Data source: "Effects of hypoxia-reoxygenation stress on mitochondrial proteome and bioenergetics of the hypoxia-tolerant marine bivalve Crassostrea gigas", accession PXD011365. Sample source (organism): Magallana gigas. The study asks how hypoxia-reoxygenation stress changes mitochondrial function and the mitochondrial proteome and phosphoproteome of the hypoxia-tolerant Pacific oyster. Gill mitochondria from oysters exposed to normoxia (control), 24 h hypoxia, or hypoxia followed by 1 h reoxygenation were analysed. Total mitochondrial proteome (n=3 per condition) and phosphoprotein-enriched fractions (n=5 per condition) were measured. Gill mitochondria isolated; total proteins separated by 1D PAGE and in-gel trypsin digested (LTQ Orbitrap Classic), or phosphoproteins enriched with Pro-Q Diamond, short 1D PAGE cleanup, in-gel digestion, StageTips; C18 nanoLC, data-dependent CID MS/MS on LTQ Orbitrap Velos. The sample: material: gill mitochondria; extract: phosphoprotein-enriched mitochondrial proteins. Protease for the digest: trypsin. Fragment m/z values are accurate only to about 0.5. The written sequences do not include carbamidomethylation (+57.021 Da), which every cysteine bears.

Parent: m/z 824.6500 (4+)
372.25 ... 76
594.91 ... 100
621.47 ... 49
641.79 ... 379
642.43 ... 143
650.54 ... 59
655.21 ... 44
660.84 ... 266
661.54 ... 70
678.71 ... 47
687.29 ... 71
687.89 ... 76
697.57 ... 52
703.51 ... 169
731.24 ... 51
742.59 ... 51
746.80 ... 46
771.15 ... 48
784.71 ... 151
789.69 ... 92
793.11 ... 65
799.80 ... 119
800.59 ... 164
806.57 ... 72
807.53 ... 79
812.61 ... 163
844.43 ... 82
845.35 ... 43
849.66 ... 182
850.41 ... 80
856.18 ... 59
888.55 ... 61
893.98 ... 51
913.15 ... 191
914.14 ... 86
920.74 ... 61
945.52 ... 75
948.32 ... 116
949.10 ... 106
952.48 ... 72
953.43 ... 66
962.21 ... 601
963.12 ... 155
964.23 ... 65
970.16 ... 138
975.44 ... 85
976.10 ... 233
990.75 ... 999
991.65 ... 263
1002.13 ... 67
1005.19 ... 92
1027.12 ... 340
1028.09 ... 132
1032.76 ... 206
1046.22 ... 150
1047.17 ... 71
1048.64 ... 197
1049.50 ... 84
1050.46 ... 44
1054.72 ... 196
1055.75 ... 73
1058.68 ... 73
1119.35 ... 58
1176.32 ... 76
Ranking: {"TVGNPFDLTNEQGPQVDQEQTDKIMSYIK": "99%"}
Molecular formula: C142H223N37O51S
Monoisotopic mass: 3294.5714 Da
Precursor mass error: -0.2 ppm
Bond coverage: 8 of 28
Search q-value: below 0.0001
Stretches of unproven order: T1-V2, G3-N4, P5-D7, N10-E11, P14-K29
Fragment ions:
ion	m/z
y17^2	990.75
y16^2	962.21
y16^3	641.79
y17^3	660.84
y27^3	1032.76
y18^2	1054.72
y14^2 or b16^2	849.66
y20^3	784.71
b15^2 or y13^2	799.80
b11^2	594.91
b8	844.43
y20^2	1176.32
b4	372.25
b9	945.52
b7	731.24
b8+i	845.35